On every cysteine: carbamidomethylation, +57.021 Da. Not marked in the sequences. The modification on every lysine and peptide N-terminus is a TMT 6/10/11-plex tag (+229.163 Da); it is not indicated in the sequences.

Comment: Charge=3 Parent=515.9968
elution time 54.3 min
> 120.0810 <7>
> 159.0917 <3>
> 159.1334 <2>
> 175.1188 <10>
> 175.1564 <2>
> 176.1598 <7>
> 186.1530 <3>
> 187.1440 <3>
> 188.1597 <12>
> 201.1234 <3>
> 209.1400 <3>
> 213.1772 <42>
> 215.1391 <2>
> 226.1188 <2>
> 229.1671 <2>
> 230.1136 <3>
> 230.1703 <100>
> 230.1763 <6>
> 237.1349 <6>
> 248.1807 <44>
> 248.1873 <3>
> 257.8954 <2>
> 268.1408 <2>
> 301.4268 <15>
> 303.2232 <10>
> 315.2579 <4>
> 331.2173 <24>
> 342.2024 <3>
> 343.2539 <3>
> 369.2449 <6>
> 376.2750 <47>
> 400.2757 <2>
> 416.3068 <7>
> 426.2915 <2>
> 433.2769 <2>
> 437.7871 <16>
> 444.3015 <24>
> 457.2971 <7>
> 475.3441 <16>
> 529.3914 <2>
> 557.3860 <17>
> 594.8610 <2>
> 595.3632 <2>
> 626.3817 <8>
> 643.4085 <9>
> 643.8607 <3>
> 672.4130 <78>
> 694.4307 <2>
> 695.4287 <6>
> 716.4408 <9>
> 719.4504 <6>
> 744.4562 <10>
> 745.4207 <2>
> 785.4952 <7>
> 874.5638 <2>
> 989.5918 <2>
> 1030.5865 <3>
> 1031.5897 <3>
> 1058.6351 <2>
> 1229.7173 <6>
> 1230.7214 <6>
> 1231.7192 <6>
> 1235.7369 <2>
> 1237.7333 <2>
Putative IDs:
#1 TLLDLTQRK, 99%
Mods: only the fixed ones | Elemental formula: C63[13C]8H126N16[15N]2O19 | Precursor mass error: +1.9 ppm | Share of listed intensity explained: 55% | Cleavages seen: 6 of 8 | From protein: Adhesion G protein-coupled receptor B3 (Adgrb3, Q80ZF8) | Residues: 601-609 | Protein's organism: Mus musculus | Residues the ladder does not order: T6-R8
Ions assigned: 230.1703 intact tag, 303.2232 a1, 331.2173 b1, 342.2024 LLD internal, 376.2750 y1, 416.3068 a2, 426.2915 b2-18, 437.7871 y5(2+), 444.3015 b2, 529.3914 a3, 557.3860 b3, 643.4085 y3-17, 672.4130 b4, 744.4562 y4-17, 785.4952 b5, 874.5638 y5, 989.5918 y6

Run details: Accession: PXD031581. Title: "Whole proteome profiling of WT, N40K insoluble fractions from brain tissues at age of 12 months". The sample analysed here came from Mus musculus. Experimental condition: run type: fraction series; material: hippocampus; time: 12 months of age; extract: RIPA-insoluble fraction (8 M urea, 2% SDS); tmt mix: wild type and N40K transgenic; fraction: 33. The protease here was trypsin. Spectra were recorded on Q Exactive HF using HCD fragmentation.